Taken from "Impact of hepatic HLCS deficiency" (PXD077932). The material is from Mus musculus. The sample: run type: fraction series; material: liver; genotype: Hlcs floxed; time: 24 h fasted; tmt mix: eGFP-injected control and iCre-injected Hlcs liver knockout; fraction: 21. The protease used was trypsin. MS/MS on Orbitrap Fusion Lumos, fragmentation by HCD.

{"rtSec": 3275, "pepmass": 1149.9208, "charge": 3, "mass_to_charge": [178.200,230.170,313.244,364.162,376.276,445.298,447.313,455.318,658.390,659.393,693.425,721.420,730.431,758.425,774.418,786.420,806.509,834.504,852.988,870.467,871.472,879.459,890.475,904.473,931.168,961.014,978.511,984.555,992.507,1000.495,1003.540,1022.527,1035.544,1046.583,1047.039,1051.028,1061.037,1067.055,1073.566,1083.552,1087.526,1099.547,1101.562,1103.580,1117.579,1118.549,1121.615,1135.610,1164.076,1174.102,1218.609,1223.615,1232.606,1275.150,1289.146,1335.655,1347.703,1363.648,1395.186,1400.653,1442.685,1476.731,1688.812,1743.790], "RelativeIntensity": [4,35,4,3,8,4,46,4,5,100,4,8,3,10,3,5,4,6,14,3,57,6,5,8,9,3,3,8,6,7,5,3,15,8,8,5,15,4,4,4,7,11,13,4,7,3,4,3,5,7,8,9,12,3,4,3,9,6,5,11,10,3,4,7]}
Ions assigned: 659.393: y4; 871.472: y6; 447.313: y2; 230.170: whole tag; 1035.544: y21^3; 852.988: y11^2; 1101.562: b8; 1232.606: b17^2; 1099.547: b15^2; 758.425: int. PTDSK(tmt); 1442.685: b11; 1347.703: y10; 984.555: y7; 721.420: int. K(tmt)PEH; 376.276: y1; 1743.790: b13; 1000.495: int. PEDWDK(tmt); 1174.102: y16^2; 1395.186: b20^2; 1003.540: y13^2; 1051.028: b14^2; 1164.076: b16^2; 1073.566: a8; 455.318: int. K(tmt)P; 1083.552: b8-18; 1289.146: b18^2; 1121.615: y8; 445.298: int. SK(tmt); 774.418: y5; 364.162: int. PEH
First choice: IDDPTDSK(tmt)PEDWDK(tmt)PEHIPDPDAK(tmt), 0.99
Calculated monoisotopic mass: 3446.7450 Da
Cleavages seen: 13 of 23
Protein match: Calreticulin (Calr, P14211)
Residues: 225-248
Taxon: Mus musculus